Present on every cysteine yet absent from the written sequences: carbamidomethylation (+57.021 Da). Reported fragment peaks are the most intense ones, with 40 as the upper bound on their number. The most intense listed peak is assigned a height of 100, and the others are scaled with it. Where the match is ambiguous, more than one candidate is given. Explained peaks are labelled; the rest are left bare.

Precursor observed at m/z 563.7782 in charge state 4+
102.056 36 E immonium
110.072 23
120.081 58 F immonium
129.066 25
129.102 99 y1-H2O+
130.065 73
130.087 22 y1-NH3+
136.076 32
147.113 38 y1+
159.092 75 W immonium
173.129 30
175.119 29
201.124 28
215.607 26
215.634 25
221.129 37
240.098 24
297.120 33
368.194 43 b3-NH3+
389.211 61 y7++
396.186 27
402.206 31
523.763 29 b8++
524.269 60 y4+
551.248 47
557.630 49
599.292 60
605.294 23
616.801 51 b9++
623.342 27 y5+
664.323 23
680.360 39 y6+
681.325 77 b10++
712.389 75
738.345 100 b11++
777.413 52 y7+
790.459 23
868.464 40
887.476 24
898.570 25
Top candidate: IRDGDRFWWENPGVFTEK 90%
PTMs: none; Elemental formula: C104H146N28O29; Theoretical neutral mass: 2251.0811 Da; Precursor error: +1.2 ppm; Backbone bonds with an ion: 8 of 17; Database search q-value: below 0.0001; Source protein: Lactoperoxidase (Lpo, Q5SW46); Residues: 637-654; Species: Mus musculus; Observed mass: 2251.084 Da; Order not shown by the fragments: I1-W8, F15-E17

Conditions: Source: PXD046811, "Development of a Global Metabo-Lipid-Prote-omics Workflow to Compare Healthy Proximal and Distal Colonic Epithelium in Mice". This sample is of Mus musculus origin. Experimental condition: genotype: wild type; health: healthy. Digest: trypsin. MS/MS on Q Exactive HF-X, fragmentation by HCD.